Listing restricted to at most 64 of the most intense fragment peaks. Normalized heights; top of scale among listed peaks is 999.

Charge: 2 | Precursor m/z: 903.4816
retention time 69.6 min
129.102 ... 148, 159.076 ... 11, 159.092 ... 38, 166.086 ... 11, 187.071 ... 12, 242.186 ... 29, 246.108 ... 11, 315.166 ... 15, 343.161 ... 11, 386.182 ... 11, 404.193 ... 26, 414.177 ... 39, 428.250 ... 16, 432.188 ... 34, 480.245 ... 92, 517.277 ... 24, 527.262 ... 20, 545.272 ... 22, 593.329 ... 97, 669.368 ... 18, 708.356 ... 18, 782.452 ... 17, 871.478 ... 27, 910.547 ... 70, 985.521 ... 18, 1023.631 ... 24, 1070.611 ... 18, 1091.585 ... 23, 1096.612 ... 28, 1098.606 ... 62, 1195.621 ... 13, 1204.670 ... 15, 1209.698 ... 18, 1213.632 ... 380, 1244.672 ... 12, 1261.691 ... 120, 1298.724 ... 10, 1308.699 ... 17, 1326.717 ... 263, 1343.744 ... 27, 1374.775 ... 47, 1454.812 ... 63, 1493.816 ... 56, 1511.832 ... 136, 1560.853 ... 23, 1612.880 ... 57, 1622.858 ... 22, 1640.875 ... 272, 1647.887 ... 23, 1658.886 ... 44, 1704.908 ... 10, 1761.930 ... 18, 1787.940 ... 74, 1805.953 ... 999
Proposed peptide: TGSWIGLRNLDLKGEF (high)
Modifications: none
Bond coverage: 15 of 15
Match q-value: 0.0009
Taxon: Homo sapiens
Neutral mass: 1804.949 Da
Peaks accounted for: 166.086 [y1+], 480.245 [y4+], 593.329 [y5+], 708.356 [y6+], 1091.585 [y9+], 1204.670 [y10+], 1261.691 [y11+], 1374.775 [y12+], 1560.853 [y13+], 1647.887 [y14+], 1704.908 [y15+], 159.076 [b2+], 246.108 [b3+], 432.188 [b4+], 545.272 [b5+], 871.478 [b8+], 985.521 [b9+], 1098.606 [b10+], 1213.632 [b11+], 1326.717 [b12+], 1454.812 [b13+], 1511.832 [b14+], 1640.875 [b15+], 1244.672 [y11-NH3+], 414.177 [b4-H2O+], 527.262 [b5-H2O+], 1195.621 [b11-H2O+], 1308.699 [b12-H2O+], 1493.816 [b14-H2O+], 1622.858 [b15-H2O+], 404.193 [a4+], 517.277 [a5+], 1070.611 [a10+], 1298.724 [a12+], 1612.880 [a15+], 1805.953 [p+], 187.071 [int(GE)], 242.186 [int(LK)], 315.166 [int(KGE)], 343.161 [int(NLD)], 428.250 [int(LKGE)], 159.092 [Imm-W]

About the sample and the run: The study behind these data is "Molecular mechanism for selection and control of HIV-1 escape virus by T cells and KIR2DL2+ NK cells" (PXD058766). Species in the dataset: Homo sapiens and Human immunodeficiency virus 1. Conditions of this sample: strain: CD4.221-C*12:02; material: B lymphoblastoid cells; treatment: HIV-1 NL4-3 PolV472A infection; genotype: virus Pol V472A mutant; time: 3 days post infection; extract: HLA class I peptides (W6/32 immunoprecipitation); fraction: even fraction pool. No protease was used to prepare these peptides. Which instrument? Q Exactive HF.